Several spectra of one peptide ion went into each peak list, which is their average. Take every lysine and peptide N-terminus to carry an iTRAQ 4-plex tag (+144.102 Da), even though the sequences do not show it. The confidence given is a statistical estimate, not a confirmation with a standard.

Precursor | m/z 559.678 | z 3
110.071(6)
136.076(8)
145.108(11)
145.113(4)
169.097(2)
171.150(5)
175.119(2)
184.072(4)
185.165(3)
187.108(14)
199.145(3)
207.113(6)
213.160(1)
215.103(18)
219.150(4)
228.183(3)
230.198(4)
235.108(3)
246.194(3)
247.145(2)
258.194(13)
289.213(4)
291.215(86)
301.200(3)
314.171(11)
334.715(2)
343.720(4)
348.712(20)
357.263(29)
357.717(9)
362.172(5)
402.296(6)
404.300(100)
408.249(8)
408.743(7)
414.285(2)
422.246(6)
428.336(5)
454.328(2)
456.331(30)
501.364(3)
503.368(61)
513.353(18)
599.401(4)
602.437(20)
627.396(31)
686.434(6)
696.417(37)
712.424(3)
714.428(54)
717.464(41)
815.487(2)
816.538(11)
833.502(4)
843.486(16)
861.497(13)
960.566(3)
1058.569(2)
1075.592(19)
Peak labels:
tag ion: 145.108
int. VV-CO: 171.150
int. VL-CO: 185.165
int. VD-CO: 187.108
int. VV: 199.145
int. SF-CO: 207.113
int. VL: 213.160
int. VD: 215.103
int. FV-CO: 219.150
a1: 230.198
int. SF: 235.108
int. FV: 247.145
b1: 258.194
y1: 291.215
int. VDV: 314.171
b2: 357.263
int. FVD: 362.172
y2: 404.300
a3: 428.336
b3: 456.331
y3: 503.368
b4: 513.353
a5: 599.401
y4: 602.437
b5: 627.396
a6: 686.434
b6-H2O: 696.417
b6: 714.428
y5: 717.464
y6: 816.538
a7: 833.502
b7-H2O: 843.486
b7: 861.497
b8: 960.566
b9-NH3: 1058.569
b9: 1075.592
First choice: IVVGNSFVDVVLK
Conf.: 99%
Lower-ranked matches: nothing close
Modifications: only the fixed ones | Monoisotopic mass: 1676.0116 Da | Bonds covered: 12 of 12 | Residues whose order the peaks leave open: none

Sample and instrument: The sample was prepared from Plasmodium falciparum. Method used for fragmentation: HCD.